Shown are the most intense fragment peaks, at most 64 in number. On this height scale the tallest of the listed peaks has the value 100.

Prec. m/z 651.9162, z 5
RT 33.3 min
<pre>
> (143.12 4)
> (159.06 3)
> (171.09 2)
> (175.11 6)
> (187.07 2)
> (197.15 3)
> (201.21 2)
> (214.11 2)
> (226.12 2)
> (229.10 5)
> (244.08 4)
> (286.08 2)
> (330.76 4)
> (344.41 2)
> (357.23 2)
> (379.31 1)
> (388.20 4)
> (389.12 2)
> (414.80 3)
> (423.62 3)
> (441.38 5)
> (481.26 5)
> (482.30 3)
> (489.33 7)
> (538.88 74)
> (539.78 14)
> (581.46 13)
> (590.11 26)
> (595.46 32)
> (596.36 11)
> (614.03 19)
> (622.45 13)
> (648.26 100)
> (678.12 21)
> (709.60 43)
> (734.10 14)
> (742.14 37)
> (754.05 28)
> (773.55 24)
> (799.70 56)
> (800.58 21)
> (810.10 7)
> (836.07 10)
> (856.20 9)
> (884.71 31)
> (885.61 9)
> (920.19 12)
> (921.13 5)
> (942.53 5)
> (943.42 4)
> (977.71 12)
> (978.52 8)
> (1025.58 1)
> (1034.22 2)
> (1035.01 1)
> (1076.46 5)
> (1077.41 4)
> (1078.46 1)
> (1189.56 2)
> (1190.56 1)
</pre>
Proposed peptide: SSGRYHSADDILDAGLDQQQRPQYIHER, secure
Modified residues: none | Error: -0.2 ppm | Cleavages seen: 13 of 27 | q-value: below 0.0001 | Protein: Protein Shroom2 (Shroom2, A2ALU4) | Location: 929-956 | Protein's organism: Mus musculus | Observed mass: 3254.545 Da | Order not fixed by the main ion series: S1-R4, Y5-D9, Q19-R21, P22-I25, H26-R28
Fragment annotation:
  441.38 y3
  942.53 y7
  678.12 y10++
  742.14 y11++
  799.70 y12++
  856.20 y13++
  884.71 y14++
  590.11 y14+++
  920.19 y15++
  977.71 y16++
  388.20 b4
  481.26 b9++
  1076.46 b10
  538.88 b10++
  1189.56 b11
  595.46 b11++
  709.60 b13++
  773.55 b15++
  614.03 y9++ or y15+++
  648.26 p-H2O^5
  1077.41 b10 isotope
  1190.56 b11 isotope

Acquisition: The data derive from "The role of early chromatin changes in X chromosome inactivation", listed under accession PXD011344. The origin of the sample is Mus musculus. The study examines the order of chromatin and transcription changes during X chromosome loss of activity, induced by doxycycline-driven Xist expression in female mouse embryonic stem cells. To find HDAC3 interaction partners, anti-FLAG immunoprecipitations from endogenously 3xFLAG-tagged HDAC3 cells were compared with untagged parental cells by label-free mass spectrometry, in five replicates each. Recorded for this sample: strain: TX1072 female embryonic stem cell line or derived clone; material: embryonic stem cell nuclear extract; extract: anti-FLAG immunoprecipitation, on-bead digest. Enzyme: trypsin. Tandem mass spectra were obtained on Orbitrap Fusion by means of HCD fragmentation. MS2 resolution: low (0.5 m/z tolerance).